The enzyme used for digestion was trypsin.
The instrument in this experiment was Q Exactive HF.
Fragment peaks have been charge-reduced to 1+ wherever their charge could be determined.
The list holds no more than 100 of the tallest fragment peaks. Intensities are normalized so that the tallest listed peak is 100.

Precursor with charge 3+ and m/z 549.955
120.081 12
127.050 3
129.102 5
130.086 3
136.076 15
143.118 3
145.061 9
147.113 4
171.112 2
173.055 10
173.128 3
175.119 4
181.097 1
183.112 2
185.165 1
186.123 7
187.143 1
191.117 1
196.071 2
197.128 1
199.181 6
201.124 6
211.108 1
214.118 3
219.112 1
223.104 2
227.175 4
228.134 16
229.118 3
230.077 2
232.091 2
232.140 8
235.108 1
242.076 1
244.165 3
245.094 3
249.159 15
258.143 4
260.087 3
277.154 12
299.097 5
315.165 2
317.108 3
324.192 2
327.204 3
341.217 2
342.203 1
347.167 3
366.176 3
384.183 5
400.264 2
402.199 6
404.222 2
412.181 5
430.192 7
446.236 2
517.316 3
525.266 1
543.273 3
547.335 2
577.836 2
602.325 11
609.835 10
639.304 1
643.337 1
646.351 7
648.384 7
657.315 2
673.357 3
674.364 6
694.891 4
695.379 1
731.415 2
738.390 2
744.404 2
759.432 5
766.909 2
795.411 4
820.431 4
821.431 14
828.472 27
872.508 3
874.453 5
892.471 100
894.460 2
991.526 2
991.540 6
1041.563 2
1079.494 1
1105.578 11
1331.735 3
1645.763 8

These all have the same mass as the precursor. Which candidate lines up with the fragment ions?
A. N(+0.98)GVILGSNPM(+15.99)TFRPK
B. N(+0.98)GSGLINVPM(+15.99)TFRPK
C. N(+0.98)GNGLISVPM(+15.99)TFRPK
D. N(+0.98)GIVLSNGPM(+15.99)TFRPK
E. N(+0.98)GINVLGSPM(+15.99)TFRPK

B
The b and y ions that match come to 9 for A, 19 for B, 11 for C, 9 for D and 9 for E.

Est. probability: 99%
Peak identities: 120.081 immonium F; 129.102 y1-H2O; 130.086 y1-NH3; 143.118 GL-CO internal; 145.061 a2; 147.113 y1; 171.112 GL internal; 173.055 b2; 186.123 NV-CO internal; 197.128 VP internal; 199.181 LI-CO internal; 214.118 NV internal; 227.175 LI internal; 228.134 IN internal; 232.091 a3; 242.076 b3-H2O; 244.165 y2; 245.094 PM(+15.99) internal; 258.143 SGL internal; 260.087 b3; 299.097 b4-H2O; 315.165 GSGL internal; 317.108 b4; 327.204 INV internal; 341.217 LIN internal; 400.264 y3; 402.199 a5; 412.181 b5-H2O; 430.192 b5; 525.266 b6-H2O; 543.273 b6; 547.335 y4; 577.836 y10-CH4SO++; 609.835 y10++; 639.304 b7-H2O; 648.384 y5; 657.315 b7; 694.891 y12++; 731.415 y6-CH4SO; 766.909 y14++; 795.411 y6; 828.472 y7-CH4SO; 874.453 y7-H2O; 892.471 y7; 991.540 y8; 1105.578 y9; 1331.735 y11